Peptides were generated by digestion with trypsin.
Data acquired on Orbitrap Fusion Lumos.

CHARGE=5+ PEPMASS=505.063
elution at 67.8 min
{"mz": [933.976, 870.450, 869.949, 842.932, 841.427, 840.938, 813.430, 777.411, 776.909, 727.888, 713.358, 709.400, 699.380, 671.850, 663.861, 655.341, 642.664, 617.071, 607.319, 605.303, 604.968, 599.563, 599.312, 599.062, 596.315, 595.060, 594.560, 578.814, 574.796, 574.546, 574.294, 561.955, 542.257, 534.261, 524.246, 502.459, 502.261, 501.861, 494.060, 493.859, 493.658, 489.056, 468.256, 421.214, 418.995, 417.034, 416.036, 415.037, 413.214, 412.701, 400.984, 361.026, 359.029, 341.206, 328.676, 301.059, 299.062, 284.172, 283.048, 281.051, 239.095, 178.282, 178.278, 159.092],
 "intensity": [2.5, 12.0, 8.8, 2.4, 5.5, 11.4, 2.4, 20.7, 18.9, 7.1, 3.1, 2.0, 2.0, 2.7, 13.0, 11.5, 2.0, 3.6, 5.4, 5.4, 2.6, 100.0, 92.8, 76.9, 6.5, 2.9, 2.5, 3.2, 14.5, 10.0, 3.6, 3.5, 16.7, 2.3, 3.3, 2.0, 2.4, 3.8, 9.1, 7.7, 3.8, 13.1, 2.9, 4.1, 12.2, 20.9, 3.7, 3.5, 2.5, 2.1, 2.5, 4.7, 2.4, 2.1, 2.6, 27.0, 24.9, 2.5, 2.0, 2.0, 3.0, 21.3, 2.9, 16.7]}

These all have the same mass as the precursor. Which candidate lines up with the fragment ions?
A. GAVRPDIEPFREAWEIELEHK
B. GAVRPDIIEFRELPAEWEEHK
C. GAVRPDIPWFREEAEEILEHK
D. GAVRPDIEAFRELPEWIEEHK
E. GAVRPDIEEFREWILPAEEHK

Option D. Count of matched b and y ions: 11 for A, 8 for B, 8 for C, 16 for D and 9 for E.

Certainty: 99%
Peak labels: 159.09 = immonium W, 284.17 = y_2+, 412.70 = y_6-NH3++, 413.21 = y_3+, 421.21 = y_6++, 493.66 = y_20^5, 493.86 = y_20^5 13C, 494.06 = y_20^5 13C2, 524.25 = y_4-H2O+, 534.26 = y_8++, 542.26 = y_4+, 561.96 = y_13+++, 596.32 = b_6+, 604.97 = y_14+++, 605.30 = y_14+++ 13C, 642.66 = y_15+++, 655.34 = y_5+, 709.40 = b_7+, 713.36 = y_17+++, 727.89 = b_13++, 840.94 = b_15++, 841.43 = y_6+, 933.98 = b_16++